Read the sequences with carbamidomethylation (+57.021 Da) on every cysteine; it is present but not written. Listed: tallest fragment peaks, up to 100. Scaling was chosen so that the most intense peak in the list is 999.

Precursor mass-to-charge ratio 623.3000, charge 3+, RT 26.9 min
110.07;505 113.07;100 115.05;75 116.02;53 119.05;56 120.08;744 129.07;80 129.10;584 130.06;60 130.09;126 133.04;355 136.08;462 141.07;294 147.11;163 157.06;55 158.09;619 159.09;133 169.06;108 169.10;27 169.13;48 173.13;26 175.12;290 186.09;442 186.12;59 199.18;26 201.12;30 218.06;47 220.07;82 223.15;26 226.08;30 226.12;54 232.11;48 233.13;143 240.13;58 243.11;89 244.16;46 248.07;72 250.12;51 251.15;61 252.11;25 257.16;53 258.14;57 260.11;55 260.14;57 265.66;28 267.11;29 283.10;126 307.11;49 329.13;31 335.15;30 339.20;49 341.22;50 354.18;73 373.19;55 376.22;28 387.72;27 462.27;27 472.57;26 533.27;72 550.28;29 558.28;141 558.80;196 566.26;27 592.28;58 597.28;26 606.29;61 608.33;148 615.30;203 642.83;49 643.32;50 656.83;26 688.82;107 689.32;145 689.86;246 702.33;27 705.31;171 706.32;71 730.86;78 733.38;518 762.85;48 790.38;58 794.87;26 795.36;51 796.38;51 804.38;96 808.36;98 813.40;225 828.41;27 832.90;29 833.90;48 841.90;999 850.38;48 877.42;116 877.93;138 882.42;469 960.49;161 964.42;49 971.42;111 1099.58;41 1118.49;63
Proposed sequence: NAGCSYVRPSQWSSIR
Posterior probability: 99%
PTMs: only the fixed ones | Error: -0.7 ppm | Share of listed intensity explained: 43% | Species: Homo sapiens | Order not fixed by the main ion series: P9-W12, S13-I15
Annotated peaks: {"imm C(cam)": 133.04, "imm Y": 136.08, "a2": 158.09, "imm W": 159.09, "b2-NH3": 169.06, "y1": 175.12, "b2": 186.09, "b3-NH3": 226.08, "b3": 243.11, "y4": 462.27, "y9-NH3++": 550.28, "y9++": 558.80, "y10++": 608.33, "y11++": 689.86, "y12++": 733.38, "y13++": 813.40, "y14-H2O++": 832.90, "y14++": 841.90, "y15++": 877.42, "y15++ M+1": 877.93, "y8": 960.49}

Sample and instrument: The sample material stems from Homo sapiens. Recorded for this sample: material: urine; clinical group: healthy; extract: protein fraction (ultrafiltration retentate, digested); fraction: fraction 7-9; method: LC-MS/MS, Q Exactive. Peptides were fragmented with HCD.